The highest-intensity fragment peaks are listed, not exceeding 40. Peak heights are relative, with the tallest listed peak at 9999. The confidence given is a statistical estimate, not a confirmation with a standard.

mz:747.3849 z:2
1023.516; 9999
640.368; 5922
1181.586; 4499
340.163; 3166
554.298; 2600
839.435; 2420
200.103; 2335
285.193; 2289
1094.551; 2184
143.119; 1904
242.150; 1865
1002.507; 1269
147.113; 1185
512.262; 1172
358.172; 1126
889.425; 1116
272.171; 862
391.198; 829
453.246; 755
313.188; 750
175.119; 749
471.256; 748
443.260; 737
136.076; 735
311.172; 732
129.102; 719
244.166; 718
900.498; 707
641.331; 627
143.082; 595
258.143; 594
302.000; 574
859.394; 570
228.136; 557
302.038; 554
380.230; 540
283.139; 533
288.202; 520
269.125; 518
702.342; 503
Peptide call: AAGISAPSPTSPFYK [0.99]
Elemental formula: C69H104N16O21; Error: -0.6 ppm; Bonds covered: 9 of 14; Observed mass: 1492.755 Da; Order not fixed by the main ion series: P7-S8, P9-T10, P12-Y14
Fragment matches: y1-H2O (129.102), imm(Y) (136.076), b2 (143.082), y1 (147.113), b3 (200.103), internal-AGI (242.150), internal-GIS (258.143), a4 (285.193), b4 (313.188), a6 (443.260), b6-H2O (453.246), b6 (471.256), y9^2 (512.262), y4 (554.298), y5 (641.331), y7 (839.435), y9 (1023.516), y10 (1094.551), y11 (1181.586)

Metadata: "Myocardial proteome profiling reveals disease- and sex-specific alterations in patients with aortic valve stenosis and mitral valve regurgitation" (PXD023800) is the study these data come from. The analysed material came from Homo sapiens. Conditions of this sample: run type: pooled QC; method: Q Exactive HF-X, label-free data-dependent acquisition, unfractionated. The protease here was trypsin. These are HCD spectra.